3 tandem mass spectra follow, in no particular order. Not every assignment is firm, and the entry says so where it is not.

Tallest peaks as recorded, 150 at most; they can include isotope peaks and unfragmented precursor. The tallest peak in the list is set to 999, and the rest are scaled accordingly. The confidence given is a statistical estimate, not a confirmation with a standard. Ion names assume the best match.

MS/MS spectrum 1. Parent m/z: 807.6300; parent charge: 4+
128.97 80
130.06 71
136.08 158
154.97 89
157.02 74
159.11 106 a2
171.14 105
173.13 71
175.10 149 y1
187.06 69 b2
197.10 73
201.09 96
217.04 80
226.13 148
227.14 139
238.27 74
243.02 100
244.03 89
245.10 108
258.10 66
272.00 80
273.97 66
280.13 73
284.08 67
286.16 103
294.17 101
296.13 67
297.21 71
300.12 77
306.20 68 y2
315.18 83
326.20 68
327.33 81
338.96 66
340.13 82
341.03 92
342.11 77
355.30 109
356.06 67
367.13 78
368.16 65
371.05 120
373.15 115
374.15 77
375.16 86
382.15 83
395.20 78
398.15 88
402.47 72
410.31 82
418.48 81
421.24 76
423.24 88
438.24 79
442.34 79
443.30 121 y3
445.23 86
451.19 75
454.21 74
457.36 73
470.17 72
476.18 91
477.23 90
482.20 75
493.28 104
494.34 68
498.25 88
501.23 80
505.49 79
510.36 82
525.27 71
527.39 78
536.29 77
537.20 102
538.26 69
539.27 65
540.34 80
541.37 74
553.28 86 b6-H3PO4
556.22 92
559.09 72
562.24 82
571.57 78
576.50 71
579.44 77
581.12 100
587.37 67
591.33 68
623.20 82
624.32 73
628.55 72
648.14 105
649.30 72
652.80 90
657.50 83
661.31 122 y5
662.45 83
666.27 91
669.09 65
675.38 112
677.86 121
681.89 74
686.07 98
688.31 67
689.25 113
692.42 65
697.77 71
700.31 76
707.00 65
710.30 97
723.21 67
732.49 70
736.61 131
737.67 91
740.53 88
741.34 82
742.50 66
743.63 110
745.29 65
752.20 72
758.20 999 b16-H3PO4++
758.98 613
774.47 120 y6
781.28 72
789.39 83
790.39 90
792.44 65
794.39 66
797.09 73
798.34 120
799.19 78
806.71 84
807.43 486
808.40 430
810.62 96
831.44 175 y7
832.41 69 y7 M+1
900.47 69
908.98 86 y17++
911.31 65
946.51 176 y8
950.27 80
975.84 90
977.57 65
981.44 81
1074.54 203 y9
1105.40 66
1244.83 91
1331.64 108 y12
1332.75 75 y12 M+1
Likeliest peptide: EGSLS[Phospho]PASVSSDTLSDLGISGLQDGLAFHMR
Confidence: 0.60
Not ruled out: EGS[Phospho]LSPASVSSDTLSDLGISGLQDGLAFHMR (confidence 0.25)
Same sequence; the site is what is uncertain.
Protein match: Acetyl-CoA carboxylase 1 (Acaca, Q5SWU9); Residues: 45-75; Neutral mass: 3226.491 Da

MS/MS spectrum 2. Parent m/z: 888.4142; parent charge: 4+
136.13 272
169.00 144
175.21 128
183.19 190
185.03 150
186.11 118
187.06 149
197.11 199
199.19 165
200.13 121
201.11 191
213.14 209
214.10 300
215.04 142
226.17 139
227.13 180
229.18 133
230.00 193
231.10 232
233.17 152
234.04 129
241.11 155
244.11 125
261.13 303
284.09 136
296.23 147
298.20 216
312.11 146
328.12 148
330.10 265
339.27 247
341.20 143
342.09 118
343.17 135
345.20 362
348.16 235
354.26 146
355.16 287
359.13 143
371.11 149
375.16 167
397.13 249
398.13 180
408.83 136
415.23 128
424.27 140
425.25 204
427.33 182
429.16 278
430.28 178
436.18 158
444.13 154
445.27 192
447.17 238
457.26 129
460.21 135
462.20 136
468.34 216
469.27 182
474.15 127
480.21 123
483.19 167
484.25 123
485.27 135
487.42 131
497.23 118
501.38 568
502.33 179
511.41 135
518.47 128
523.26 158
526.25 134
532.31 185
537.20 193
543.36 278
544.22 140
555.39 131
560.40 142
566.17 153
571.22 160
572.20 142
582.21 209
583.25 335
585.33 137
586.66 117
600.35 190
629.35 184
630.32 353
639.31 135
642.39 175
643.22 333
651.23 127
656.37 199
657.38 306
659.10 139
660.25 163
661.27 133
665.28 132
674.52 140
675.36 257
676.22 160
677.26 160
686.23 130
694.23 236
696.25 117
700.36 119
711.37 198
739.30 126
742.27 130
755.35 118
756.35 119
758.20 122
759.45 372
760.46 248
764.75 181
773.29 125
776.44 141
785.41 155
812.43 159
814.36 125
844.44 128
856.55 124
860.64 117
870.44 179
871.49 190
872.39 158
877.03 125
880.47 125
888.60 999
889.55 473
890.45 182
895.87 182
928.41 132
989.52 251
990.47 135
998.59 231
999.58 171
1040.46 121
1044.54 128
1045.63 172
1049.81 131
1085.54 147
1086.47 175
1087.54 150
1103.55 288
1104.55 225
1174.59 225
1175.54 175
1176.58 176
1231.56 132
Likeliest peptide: no reliable match
Neutral mass: 3549.628 Da

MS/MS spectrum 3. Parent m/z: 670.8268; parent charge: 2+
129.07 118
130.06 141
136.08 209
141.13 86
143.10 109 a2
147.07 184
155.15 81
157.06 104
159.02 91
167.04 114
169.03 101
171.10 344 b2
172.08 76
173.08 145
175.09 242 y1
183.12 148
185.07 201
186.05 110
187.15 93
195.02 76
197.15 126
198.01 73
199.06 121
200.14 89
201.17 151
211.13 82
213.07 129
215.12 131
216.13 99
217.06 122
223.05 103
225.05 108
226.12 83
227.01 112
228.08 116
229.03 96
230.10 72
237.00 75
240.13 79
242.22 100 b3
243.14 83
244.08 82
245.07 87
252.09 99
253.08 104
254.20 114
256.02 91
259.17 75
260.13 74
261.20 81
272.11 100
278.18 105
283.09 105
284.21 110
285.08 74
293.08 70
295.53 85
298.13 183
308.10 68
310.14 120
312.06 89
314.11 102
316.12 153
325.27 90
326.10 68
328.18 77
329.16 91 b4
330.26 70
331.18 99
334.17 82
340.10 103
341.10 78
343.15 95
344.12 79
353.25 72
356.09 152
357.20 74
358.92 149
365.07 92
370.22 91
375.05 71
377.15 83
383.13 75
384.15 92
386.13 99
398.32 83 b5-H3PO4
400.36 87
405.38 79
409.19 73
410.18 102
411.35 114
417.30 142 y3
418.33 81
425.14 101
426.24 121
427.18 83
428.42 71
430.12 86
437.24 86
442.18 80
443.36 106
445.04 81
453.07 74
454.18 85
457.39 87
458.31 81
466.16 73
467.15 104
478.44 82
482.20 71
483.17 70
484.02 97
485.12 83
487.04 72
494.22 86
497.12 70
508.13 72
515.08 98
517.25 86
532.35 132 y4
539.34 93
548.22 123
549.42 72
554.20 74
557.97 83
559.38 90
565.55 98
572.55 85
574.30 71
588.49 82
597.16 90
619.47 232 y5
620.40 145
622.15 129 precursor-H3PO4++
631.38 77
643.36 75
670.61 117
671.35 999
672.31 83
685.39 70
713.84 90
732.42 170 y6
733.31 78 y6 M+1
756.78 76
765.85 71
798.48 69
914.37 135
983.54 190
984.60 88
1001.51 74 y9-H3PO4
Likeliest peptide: IGASS[Phospho]LLSDIER
Confidence: 0.85
Not ruled out: IGAS[Phospho]SLLSDIER (confidence 0.15)
Same sequence; the site is what is uncertain.
Elemental formula: C53H94N15O23P; Calculated mass: 1339.6385 Da; Precursor error: +0.4 ppm; Share of listed intensity explained: 12%; Backbone bonds with an ion: 8 of 11; Protein match: Deoxyribose-phosphate aldolase (Dera, Q91YP3); Residues: 288-299; Neutral mass: 1339.639 Da

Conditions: Derived from Mus musculus. Spectrometer: Orbitrap Fusion Lumos. Fragment tolerance: 0.5 m/z.